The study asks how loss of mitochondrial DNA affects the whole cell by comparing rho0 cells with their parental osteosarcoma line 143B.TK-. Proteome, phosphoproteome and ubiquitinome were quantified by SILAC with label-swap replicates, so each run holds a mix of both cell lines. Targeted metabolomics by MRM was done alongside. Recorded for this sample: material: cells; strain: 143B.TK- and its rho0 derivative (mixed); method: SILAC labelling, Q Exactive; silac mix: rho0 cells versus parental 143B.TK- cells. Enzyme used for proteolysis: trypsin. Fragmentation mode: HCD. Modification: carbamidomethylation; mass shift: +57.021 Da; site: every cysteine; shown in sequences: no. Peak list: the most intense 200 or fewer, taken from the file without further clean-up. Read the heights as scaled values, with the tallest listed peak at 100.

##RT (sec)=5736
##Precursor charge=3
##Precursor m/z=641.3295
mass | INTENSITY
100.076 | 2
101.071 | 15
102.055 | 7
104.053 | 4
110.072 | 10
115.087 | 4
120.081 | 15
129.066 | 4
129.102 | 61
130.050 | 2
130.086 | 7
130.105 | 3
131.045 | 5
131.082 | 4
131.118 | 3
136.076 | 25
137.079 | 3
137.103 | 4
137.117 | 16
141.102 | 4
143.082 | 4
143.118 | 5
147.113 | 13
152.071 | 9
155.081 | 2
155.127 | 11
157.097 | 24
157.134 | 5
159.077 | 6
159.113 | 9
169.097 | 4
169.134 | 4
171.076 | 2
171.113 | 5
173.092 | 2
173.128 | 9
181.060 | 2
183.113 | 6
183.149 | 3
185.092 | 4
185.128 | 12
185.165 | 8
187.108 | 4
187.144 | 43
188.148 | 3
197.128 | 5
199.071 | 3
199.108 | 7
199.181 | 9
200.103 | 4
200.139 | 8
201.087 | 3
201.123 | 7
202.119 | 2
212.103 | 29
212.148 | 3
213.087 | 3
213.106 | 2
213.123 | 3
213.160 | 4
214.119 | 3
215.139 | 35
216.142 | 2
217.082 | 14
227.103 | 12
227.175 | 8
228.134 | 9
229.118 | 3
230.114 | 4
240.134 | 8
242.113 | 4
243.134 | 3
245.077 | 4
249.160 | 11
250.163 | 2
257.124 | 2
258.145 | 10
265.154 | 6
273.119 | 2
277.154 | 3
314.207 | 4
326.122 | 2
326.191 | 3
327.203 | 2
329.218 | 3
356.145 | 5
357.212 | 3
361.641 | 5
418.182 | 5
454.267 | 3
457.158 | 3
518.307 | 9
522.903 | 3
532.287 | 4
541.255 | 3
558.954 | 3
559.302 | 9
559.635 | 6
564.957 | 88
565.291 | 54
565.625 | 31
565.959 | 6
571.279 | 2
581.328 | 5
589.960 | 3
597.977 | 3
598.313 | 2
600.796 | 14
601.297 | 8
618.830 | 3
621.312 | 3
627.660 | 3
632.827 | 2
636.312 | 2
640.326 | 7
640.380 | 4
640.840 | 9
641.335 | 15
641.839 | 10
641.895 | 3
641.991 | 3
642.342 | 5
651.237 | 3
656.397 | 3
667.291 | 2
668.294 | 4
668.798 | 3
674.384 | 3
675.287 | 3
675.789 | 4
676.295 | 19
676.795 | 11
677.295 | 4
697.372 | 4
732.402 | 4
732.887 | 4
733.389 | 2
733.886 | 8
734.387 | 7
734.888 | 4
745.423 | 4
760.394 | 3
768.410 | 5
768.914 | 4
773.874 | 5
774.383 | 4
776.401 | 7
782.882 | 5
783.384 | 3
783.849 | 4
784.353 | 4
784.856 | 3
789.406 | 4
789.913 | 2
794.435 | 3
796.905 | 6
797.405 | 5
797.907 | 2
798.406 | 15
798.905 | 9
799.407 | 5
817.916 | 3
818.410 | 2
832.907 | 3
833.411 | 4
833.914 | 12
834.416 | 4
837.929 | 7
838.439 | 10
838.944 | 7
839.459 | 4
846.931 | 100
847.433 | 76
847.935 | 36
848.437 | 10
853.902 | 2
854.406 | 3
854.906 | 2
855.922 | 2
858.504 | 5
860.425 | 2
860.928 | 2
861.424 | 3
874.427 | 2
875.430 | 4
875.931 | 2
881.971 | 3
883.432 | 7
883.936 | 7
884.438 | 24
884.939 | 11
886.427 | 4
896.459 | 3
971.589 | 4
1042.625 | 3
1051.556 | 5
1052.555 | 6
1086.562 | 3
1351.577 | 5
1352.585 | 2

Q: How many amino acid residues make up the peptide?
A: The peptide is 17 residues long.

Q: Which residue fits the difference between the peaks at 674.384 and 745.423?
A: Between the peaks lies a gap of 71.039, matching alanine (A), for which the residue mass is 71.037.

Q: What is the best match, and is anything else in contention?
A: (carb)-SVPEDDGHALLAERIEK (0.90)

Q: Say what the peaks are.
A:
102.06 immonium E
110.07 immonium H
129.10 y1-H2O
130.09 y1-NH3
130.11 y1-H2O isotope
131.05 b1
147.11 y1
202.12 a2
212.10 b2-H2O
213.11 b2-H2O isotope
230.11 b2
258.15 y2-H2O
457.16 internal PEDD
564.96 y15(3+)
565.29 y15(3+) isotope
565.63 y15(3+) 2nd isotope
565.96 y15(3+) 3rd isotope
597.98 y16(3+)
598.31 y16(3+) isotope
651.24 internal PEDDGH
674.38 y5
733.89 y13(2+)
734.39 y13(2+) isotope
734.89 y13(2+) 2nd isotope
745.42 y6
789.41 y14-H2O(2+)
789.91 y14-H2O(2+) isotope
798.41 y14(2+)
798.91 y14(2+) isotope
799.41 y14(2+) 2nd isotope
837.93 y15-H2O(2+)
846.93 y15(2+)
847.43 y15(2+) isotope
847.94 y15(2+) 2nd isotope
848.44 y15(2+) 3rd isotope
858.50 y7
896.46 y16(2+)
971.59 y8
1042.63 y9